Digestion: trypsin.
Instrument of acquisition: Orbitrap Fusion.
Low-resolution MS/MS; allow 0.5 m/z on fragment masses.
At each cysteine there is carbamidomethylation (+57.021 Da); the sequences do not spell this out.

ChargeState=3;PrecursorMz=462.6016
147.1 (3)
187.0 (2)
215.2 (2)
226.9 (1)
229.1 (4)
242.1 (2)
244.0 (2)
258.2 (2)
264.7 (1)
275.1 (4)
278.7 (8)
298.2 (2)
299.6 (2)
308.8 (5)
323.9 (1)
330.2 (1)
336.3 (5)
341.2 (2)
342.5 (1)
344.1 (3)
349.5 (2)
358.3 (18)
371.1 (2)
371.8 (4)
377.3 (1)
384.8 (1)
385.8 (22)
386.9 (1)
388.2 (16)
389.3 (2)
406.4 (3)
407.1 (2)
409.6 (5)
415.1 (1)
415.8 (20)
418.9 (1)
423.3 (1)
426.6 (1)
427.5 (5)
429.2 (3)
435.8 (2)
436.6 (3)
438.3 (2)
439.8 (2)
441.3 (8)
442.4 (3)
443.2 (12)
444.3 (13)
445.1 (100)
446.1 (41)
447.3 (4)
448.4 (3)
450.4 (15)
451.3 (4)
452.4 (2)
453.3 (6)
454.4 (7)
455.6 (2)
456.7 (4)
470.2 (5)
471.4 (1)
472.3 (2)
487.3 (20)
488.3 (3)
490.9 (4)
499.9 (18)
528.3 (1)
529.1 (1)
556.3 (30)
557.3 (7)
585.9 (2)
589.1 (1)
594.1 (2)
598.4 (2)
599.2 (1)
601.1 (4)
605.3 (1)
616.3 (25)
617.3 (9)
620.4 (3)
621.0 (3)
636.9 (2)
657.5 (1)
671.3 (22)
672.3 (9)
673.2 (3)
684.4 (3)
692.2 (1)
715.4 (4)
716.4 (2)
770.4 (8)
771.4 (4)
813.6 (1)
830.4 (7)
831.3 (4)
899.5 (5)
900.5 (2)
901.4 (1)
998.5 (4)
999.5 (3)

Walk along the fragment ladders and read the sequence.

The precursor, m/z 462.6016 with charge state 3+, has neutral mass 1384.783 Da.

y series (read from the C-terminus; start 19.018, water plus a proton):
y1 147.1: +128.1 = K/Q
y2 275.1: +128.0 = K/Q
y3 388.2: +113.1 = L/I
y4 487.3: +99.1 = V
y5 616.3: +129.0 = E
y6 715.4: +99.1 = V
y7 830.4: +115.0 = D
From the final y ion to the full peptide (MH+): 555.4 = an unread stretch

The b ions, taken from the N-terminus, build up from a proton (1.007):
b? 443.2: +442.2 = an unread stretch
b? 671.3: +228.1 = a gap that could be D + L/I, or E + V, or M + P, or N + N
b? 770.4: +99.1 = V
b? 899.5: +129.1 = E
b? 998.5: +99.0 = V
Whole peptide (MH+, less water) minus the last b ion: 369.3 = an unread stretch

Given the precursor mass, the b ion at 443.2 and the y ion at 830.4 break bonds that are 113.2 apart: L/I

From these steps alone: <gap 442.2>LDVEVL(K/Q)(K/Q). Leu and Ile weigh the same, so both are written L.

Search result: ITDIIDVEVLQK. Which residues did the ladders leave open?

ITDI weighs 442.243, for the gap of 442.2.
The whole peptide comes to 1384.781 Da, against 1384.783 measured.

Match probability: 99%
Ions assigned:
- y1, 147.1
- y2, 275.1
- b5^2+, 278.7
- y6^2+, 358.3
- b7^2+, 385.8
- y3, 388.2
- y3 isotope, 389.3
- y7^2+, 415.8
- b4, 443.2
- b8^2+, 450.4
- y4-NH3, 470.2
- y4-NH3 isotope, 471.4
- y8^2+, 472.3
- y4, 487.3
- y4 isotope, 488.3
- b9^2+, 499.9
- b5 or b10^2+, 556.3
- y5, 616.3
- y5 isotope, 617.3
- b11^2+, 620.4
- y11^2+, 636.9
- b6, 671.3
- b6 isotope, 672.3
- y6, 715.4
- y6 isotope, 716.4
- b7, 770.4
- b7 isotope, 771.4
- y7, 830.4
- y7 isotope, 831.3
- b8, 899.5
- b8 isotope, 900.5
- b9, 998.5
- b9 isotope, 999.5